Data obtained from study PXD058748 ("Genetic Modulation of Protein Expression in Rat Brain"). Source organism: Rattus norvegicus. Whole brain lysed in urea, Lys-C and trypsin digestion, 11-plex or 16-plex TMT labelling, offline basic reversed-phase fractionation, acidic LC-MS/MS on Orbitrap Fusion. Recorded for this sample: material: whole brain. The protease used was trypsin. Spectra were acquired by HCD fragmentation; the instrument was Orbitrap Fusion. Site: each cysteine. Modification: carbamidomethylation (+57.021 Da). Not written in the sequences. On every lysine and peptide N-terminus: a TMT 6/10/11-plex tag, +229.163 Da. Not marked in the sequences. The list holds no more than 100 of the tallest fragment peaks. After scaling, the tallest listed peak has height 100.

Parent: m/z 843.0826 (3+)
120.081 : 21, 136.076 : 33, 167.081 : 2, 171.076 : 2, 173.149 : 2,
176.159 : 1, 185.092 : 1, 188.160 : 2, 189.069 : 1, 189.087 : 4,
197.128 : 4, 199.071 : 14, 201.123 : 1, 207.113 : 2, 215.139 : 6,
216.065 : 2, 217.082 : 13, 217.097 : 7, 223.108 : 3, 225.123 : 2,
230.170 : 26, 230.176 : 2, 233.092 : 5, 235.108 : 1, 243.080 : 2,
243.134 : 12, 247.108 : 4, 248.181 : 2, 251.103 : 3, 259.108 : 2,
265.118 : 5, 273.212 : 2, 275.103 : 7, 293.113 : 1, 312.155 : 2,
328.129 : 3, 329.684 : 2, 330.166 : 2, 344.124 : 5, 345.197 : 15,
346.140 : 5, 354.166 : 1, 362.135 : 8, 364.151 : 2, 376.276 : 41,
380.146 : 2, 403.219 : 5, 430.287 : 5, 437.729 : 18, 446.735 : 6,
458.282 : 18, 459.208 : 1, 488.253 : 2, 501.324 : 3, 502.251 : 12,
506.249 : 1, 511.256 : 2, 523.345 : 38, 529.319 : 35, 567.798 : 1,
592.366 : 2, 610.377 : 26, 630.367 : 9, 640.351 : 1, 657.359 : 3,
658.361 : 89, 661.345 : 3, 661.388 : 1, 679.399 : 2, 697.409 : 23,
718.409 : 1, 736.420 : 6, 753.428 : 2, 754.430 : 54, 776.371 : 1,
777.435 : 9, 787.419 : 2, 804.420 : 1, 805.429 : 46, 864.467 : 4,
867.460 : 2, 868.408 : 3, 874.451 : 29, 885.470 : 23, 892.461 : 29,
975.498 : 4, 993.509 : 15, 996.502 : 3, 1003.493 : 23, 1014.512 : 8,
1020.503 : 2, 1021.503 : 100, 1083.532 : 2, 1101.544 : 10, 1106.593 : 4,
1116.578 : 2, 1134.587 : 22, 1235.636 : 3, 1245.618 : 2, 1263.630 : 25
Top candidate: DLAEFSELEYSEMGSSFK
Est. probability: 0.99
Alternative assignments: none
Chemical formula: C107[13C]8H173N21[15N]2O38S
Monoisotopic mass: 2526.2242 Da
Explained intensity: 89%
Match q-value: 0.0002
Source protein: Reticulon-4 (Rtn4, Q9JK11)
Position in protein: 276-293
Species: Rattus norvegicus
Residues whose order the peaks leave open: none
Assignments:
1021.503 → b7
658.361 → b4
754.430 → y5
805.429 → b5
376.276 → y1
523.345 → y2
529.319 → b3
136.076 → Imm-Y
874.451 → b6-H2O
892.461 → b6
230.170 → whole tag
610.377 → y3
1263.630 → b9
885.470 → y6
697.409 → y4
1003.493 → b7-H2O
1134.587 → b8
120.081 → Imm-F
458.282 → b2
345.197 → b1
993.509 → a7
199.071 → int SE-H2O
217.082 → int SE
243.134 → int EL
1101.544 → y8
630.367 → a4
777.435 → a5
362.135 → int EYS-H2O
1014.512 → y7
217.097 → int FS-H2O
275.103 → int EY-H2O
215.139 → int EL-CO
736.420 → y5-H2O
430.287 → a2
233.092 → int YS-H2O
346.140 → int EFS-H2O
265.118 → int EY-CO
189.087 → int SE-CO
864.467 → a6
1106.593 → a8
996.502 → y7-H2O
501.324 → a3
251.103 → int YS
223.108 → int YS-CO
1235.636 → a9
1083.532 → y8-H2O
867.460 → y6-H2O
1245.618 → b9-H2O
679.399 → y4-H2O
330.166 → int SEL
225.123 → int EL-H2O
592.366 → y3-H2O
380.146 → int EYS
207.113 → int FS-CO
364.151 → int EFS
1116.578 → b8-H2O
787.419 → b5-H2O
312.155 → int SEL-H2O
459.208 → int SELE
235.108 → int FS
189.069 → int MG
293.113 → int EY
640.351 → b4-H2O